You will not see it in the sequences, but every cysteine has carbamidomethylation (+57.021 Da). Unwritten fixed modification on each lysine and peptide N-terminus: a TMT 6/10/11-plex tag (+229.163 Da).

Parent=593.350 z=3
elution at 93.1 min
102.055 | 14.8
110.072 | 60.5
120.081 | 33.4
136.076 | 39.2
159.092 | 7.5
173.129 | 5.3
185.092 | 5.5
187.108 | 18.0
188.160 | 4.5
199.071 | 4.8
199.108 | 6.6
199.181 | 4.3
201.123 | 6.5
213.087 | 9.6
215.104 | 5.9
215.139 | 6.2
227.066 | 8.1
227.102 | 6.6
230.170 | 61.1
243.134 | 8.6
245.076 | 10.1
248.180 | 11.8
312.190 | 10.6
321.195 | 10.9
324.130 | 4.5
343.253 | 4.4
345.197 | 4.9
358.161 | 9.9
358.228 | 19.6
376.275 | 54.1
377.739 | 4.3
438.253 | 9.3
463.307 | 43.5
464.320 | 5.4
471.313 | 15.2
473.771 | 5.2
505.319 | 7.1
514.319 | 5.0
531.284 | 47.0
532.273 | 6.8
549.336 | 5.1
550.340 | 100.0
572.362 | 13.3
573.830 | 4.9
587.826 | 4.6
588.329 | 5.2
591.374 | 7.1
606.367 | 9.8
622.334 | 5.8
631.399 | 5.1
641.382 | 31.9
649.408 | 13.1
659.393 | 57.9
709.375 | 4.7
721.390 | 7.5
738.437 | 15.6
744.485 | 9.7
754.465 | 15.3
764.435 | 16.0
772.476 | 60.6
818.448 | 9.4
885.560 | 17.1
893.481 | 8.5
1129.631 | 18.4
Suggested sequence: QLTSLLEDVSSK
Match confidence: 99%
Modifications: only the fixed ones; Calculated monoisotopic mass: 1777.0239 Da; Matched intensity: 62%; Bond coverage: 11 of 11; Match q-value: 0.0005; Protein's organism: Bos taurus; Neutral mass: 1777.028 Da; Residues the ladder does not order: none
Ions assigned: 102.055 is E immonium, 173.129 is SL-CO internal, 187.108 is VS internal, 201.123 is SL internal, 215.104 is DV internal, 215.139 is LT internal, 227.066 is ED-H2O internal, 230.170 is intact tag, 243.134 is LE internal, 245.076 is ED internal, 358.161 is LED internal, 358.228 is b1, 376.275 is y1, 463.307 is y2, 471.313 is b2, 550.340 is y3, 572.362 is b3, 631.399 is y4-H2O, 641.382 is b4-H2O, 649.408 is y4, 659.393 is b4, 744.485 is a5, 754.465 is b5-H2O, 764.435 is y5, 772.476 is b5, 885.560 is b6, 893.481 is y6, 1129.631 is b8

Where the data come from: Taxonomy: Bos taurus. Recorded for this sample: material: serum. The proteins underwent trypsin digestion. The mass spectrometer was Q Exactive.